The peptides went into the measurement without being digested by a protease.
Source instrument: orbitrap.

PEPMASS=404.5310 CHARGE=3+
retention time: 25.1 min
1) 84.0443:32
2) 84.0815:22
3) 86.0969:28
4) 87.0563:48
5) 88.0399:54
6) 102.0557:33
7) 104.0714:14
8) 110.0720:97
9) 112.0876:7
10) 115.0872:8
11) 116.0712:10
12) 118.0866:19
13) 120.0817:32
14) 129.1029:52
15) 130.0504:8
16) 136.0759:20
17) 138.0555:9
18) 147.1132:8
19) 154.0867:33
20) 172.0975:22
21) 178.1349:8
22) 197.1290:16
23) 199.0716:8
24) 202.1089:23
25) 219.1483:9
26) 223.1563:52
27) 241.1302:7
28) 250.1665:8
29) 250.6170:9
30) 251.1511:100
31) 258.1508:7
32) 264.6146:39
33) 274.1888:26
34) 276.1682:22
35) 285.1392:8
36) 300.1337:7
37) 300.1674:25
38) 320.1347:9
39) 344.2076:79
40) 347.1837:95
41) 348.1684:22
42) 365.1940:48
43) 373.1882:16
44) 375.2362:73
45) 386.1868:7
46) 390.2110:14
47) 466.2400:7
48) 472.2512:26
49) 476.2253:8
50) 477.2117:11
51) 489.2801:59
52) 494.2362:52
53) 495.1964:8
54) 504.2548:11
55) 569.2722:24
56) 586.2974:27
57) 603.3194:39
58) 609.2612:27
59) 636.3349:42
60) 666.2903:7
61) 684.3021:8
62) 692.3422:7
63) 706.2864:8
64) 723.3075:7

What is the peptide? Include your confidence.
* HLNEDNNTRV, 0.99

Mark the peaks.
118.0866,y1
274.1888,y2
375.2362,y3
489.2801,y4
603.3194,y5
251.1511,b2
365.1940,b3
494.2362,b4
609.2612,b5
723.3075,b6
472.2512,y4-NH3
586.2974,y5-NH3
347.1837,b3-H2O
348.1684,b3-NH3
476.2253,b4-H2O
477.2117,b4-NH3
706.2864,b6-NH3
223.1563,a2
466.2400,a4
84.0443,immonium E-H2O
86.0969,immonium L/I
87.0563,immonium N
88.0399,immonium D
102.0557,immonium E
110.0720,immonium H
112.0876,immonium R-NH3

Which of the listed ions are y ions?
y1, y2, y3, y4 and y5.

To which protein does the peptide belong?
Cleavage stimulation factor subunit 3 (CSTF3, Q12996), residues 456 to 465.